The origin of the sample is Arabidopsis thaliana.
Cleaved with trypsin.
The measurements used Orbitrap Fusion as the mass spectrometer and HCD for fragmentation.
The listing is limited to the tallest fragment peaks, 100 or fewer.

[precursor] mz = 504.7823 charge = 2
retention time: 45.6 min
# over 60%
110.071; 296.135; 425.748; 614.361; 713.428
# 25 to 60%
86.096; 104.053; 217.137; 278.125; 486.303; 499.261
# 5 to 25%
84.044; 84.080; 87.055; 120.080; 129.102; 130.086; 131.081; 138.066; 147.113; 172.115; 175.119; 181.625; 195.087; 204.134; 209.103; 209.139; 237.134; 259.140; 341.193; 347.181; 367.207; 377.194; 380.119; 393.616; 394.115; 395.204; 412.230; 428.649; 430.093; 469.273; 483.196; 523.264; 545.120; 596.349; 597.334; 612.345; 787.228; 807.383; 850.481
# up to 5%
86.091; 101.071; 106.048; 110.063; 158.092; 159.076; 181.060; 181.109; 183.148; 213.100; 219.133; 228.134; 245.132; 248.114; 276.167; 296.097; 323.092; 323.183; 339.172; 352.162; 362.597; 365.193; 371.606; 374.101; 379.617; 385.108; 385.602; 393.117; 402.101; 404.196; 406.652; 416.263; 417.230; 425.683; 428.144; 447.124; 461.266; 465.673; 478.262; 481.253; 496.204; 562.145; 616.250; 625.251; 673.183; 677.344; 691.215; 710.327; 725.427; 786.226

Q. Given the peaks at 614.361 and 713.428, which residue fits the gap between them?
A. The two peaks differ by 99.067; this matches valine (V), residue mass 99.068.

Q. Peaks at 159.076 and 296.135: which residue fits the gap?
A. Gap of 137.059 observed, consistent with residue mass 137.059 for histidine (H).

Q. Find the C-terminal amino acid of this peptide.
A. R (arginine).

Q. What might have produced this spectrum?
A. SAHVQPITR, secure

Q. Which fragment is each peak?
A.
m/z 175.119: y1
m/z 276.167: y2
m/z 486.303: y4
m/z 614.361: y5
m/z 713.428: y6
m/z 850.481: y7
m/z 425.748: y7^2
m/z 461.266: y8^2
m/z 159.076: b2
m/z 296.135: b3
m/z 395.204: b4
m/z 523.264: b5
m/z 158.092: y1-NH3
m/z 259.140: y2-NH3
m/z 469.273: y4-NH3
m/z 596.349: y5-H2O
m/z 597.334: y5-NH3
m/z 278.125: b3-H2O
m/z 377.194: b4-H2O
m/z 131.081: a2
m/z 367.207: a4
m/z 181.109: internal-AH-CO
m/z 209.103: internal-AH
m/z 209.139: internal-HV-CO
m/z 228.134: internal-VQ
m/z 237.134: internal-HV
m/z 365.193: internal-HVQ
m/z 84.044: imm(Q-NH3)
m/z 86.096: imm(L/I)
m/z 101.071: imm(Q)
m/z 110.071: imm(H)

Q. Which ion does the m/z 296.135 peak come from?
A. m/z 296.135 is due to b3, that is, the first 3 residues (SAH), charge 1+.

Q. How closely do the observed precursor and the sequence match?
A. Error -1.2 ppm vs. calculated m/z 504.7829.